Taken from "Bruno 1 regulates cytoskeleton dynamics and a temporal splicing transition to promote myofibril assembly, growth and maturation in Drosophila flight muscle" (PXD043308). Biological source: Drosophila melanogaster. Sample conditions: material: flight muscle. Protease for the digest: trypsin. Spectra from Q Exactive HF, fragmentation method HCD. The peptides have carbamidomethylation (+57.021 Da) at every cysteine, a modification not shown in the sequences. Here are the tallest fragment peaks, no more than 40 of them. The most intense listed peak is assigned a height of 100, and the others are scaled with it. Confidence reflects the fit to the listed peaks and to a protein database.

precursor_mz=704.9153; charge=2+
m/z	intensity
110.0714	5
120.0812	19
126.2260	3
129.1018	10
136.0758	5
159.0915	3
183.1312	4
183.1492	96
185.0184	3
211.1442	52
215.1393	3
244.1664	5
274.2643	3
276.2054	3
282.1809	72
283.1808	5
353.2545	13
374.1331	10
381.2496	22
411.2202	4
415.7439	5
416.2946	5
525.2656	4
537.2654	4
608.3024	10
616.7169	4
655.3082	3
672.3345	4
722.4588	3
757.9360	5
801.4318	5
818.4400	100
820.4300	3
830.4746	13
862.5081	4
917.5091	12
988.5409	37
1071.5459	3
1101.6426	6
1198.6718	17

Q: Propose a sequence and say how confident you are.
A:
1) PLPIAVPLAENFK - 99%

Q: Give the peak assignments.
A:
* 120.0812 = Imm-F
* 129.1018 = y1-H2O
* 183.1492 = a2
* 211.1442 = b2
* 282.1809 = internal-PIA
* 381.2496 = internal-PIAV
* 411.2202 = internal-PLAE
* 525.2656 = internal-PLAEN
* 537.2654 = y4
* 608.3024 = y5
* 672.3345 = internal-PLAENF
* 818.4400 = y7
* 917.5091 = y8
* 988.5409 = y9
* 1101.6426 = y10
* 1198.6718 = y11

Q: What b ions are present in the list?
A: b2.

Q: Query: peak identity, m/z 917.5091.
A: The annotation at m/z 917.5091 is y8, which stands for the last 8 residues (VPLAENFK), charge 1+.